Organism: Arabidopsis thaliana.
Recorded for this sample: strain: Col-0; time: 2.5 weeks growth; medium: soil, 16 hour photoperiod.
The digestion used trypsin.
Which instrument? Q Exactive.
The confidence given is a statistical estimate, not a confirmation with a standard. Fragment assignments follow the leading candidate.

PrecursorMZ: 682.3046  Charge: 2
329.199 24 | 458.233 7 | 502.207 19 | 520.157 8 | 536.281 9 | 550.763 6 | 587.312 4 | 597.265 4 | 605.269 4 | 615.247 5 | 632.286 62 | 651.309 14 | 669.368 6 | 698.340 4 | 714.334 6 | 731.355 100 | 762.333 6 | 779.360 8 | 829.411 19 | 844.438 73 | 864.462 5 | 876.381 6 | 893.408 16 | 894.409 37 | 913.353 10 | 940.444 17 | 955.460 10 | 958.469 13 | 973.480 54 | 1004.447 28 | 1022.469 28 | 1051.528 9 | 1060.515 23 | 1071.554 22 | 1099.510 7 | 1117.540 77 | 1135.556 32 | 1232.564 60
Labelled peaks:
329.20	y3
458.23	y4
550.76	y10-NH3++
615.25	b6-H2O
632.29	y5
714.33	y6-NH3
731.36	y6
844.44	y7
973.48	y8
1060.52	y9
1117.54	y10
1232.56	y11
Assignment: MDGSEIVC(+71.04)EGPR
Confidence: 0.90
Calculated mass: 1362.5908 Da
Intensity explained: 59%
Measured neutral mass: 1362.595 Da